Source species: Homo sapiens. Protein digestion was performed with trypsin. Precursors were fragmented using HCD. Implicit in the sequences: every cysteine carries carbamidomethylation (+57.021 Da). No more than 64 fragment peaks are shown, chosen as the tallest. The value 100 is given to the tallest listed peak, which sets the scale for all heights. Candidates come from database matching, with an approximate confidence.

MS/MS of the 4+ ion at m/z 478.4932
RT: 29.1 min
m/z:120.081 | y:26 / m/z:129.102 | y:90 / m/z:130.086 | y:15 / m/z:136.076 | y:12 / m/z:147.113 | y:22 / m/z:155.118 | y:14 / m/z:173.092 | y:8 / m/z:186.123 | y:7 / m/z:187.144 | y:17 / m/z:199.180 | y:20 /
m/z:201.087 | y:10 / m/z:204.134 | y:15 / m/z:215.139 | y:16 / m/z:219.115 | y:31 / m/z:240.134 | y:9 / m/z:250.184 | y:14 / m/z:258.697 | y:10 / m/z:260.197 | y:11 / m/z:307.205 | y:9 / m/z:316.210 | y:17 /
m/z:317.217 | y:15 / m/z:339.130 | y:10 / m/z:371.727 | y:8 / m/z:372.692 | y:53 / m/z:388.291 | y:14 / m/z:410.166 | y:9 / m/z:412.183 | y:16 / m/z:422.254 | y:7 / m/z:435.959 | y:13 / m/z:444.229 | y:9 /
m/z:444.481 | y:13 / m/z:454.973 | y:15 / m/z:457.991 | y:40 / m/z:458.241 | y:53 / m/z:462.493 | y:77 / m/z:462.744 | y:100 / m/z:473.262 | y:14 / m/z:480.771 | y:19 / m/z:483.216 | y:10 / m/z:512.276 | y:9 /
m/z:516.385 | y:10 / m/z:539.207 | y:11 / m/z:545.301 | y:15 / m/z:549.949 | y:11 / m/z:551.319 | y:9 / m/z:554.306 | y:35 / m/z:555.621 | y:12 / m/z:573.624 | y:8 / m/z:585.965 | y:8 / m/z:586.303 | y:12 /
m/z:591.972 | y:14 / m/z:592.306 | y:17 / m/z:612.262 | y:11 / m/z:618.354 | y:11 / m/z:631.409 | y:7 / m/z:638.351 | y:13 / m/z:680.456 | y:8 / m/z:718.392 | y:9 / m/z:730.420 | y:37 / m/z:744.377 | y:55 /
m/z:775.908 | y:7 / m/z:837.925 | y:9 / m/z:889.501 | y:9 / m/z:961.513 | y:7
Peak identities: [(147.113, "y1"), (260.197, "y2"), (388.291, "y3"), (516.385, "y4"), (258.697, "y4^2"), (631.409, "y5"), (316.210, "y5^2"), (889.501, "y7"), (480.771, "y8^2"), (554.306, "y9^2"), (618.354, "y10^2"), (718.392, "y12^2"), (775.908, "y13^2"), (555.621, "y14^3"), (129.102, "y1-H2O"), (130.086, "y1-NH3"), (250.184, "y4-NH3^2"), (307.205, "y5-H2O^2"), (371.727, "y6-H2O^2"), (545.301, "y9-H2O^2"), (412.183, "b4-CH4SO"), (483.216, "b5-CH4SO"), (612.262, "b6-CH4SO"), (219.115, "a2"), (462.493, "prec-CH4SO^4"), (120.081, "imm F"), (462.744, "prec-CH4SO^4 13C")]
Possible identities:
#1 M[Oxidation]VNDAEKFAEEDKKLK: 99%
Modified residues: oxidation on M1
Chemical formula: C82H135N21O29S
Calculated mass: 1909.9455 Da
Precursor error: -1.0 ppm
Matched intensity: 50%
Cleavages seen: 12 of 15
Protein match: Endoplasmic reticulum chaperone BiP (HSPA5, P11021)
Location: 541-556
Organism: Homo sapiens
Precursor neutral mass: 1909.944 Da